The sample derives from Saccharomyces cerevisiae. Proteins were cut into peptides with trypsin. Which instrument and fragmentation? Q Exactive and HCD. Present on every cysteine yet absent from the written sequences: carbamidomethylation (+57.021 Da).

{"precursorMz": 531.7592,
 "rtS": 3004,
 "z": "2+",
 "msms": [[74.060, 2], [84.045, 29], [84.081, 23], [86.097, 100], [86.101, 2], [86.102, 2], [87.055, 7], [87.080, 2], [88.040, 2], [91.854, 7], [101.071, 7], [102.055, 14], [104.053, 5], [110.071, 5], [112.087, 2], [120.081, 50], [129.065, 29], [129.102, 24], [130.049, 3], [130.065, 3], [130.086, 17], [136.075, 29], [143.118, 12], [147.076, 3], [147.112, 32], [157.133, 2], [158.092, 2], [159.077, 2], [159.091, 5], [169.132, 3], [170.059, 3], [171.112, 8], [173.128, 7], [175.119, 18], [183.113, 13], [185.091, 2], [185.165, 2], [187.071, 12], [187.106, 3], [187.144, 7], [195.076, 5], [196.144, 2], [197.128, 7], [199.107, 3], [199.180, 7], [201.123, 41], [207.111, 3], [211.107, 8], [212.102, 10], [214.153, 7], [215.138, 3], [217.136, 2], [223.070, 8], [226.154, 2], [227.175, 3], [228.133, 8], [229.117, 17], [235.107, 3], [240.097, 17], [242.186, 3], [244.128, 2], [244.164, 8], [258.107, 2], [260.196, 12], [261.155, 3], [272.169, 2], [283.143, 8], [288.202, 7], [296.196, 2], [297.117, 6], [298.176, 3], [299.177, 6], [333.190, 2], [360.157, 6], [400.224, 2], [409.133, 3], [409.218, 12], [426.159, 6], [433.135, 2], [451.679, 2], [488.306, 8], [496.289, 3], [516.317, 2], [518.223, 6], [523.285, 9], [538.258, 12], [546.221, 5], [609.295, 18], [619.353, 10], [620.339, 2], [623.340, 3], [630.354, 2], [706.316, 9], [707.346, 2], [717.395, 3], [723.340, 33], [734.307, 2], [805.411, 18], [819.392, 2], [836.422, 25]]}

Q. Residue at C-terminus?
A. The residue is lysine (K).

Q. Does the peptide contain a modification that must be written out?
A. No reportable modification.

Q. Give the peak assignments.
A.
147.112 → y1 +K
260.196 → y2 +I
488.306 → y4 +DI
619.353 → y5 +M
805.411 → y7 +GE
258.107 → b2 +EQ
129.102 → y1-H2O
130.086 → y1-NH3
242.186 → y2-H2O
240.097 → b2-H2O
297.117 → b3-H2O
426.159 → b4-H2O
102.055 → a1
360.157 → internal MDI
433.135 → internal GEMD
84.045 → imm(E-H2O)
84.081 → imm(K-NH3)
86.097 → imm(L/I)
88.040 → imm(D)
101.071 → imm(Q)
104.053 → imm(M)

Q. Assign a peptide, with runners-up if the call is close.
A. EQGEMDIIK
Estimated probability: 99%

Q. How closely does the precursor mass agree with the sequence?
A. Compared with the calculated m/z (531.7604), the error amounts to -2.3 ppm.

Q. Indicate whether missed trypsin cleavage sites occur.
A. The peptide contains none.

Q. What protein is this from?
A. Altered inheritance of mitochondria protein 41, mitochondrial (AIM41, Q12032), residues 105 to 113.